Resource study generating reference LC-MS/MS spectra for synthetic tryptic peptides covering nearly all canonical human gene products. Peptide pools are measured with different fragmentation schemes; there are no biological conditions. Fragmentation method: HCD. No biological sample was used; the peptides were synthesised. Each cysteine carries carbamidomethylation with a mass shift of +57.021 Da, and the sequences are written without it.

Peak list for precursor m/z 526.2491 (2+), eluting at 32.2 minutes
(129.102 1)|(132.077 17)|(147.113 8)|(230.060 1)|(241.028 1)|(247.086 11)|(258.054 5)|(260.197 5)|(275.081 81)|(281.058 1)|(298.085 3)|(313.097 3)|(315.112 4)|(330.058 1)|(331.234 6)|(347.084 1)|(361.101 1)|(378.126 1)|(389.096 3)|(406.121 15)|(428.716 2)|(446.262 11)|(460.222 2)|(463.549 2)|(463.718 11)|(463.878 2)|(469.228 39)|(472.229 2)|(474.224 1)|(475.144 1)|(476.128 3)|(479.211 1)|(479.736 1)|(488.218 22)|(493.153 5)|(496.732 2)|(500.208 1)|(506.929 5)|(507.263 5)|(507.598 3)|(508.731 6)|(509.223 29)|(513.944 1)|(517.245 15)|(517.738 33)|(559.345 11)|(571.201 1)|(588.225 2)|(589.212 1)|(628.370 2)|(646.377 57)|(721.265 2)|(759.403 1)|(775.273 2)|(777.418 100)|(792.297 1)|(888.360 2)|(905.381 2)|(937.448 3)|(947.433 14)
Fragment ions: 777.418 is y7, 275.081 is b2, 646.377 is y6, 469.228 is y8++, 517.738 is parent-NH3++, 517.245 is parent-H2O++, 406.121 is b3, 247.086 is a2, 559.345 is y5, 446.262 is y4, 147.113 is y1, 331.234 is y3, 258.054 is b2-NH3, 493.153 is b4, 260.197 is y2, 476.128 is b4-NH3, 937.448 is y8, 389.096 is b3-NH3, 721.265 is b6, 588.225 is b5-H2O, 888.360 is b8-NH3, 628.370 is y6-H2O, 775.273 is b7-NH3, 905.381 is b8, 460.222 is y8-H2O++, 475.144 is b4-H2O, 378.126 is a3, 589.212 is b5-NH3, 792.297 is b7, 129.102 is y1-H2O, 759.403 is y7-H2O
Shortlist: {"NCMSIDALK": 0.99}
Molecular formula: C42H74N12O15S2; Residues the ladder does not order: none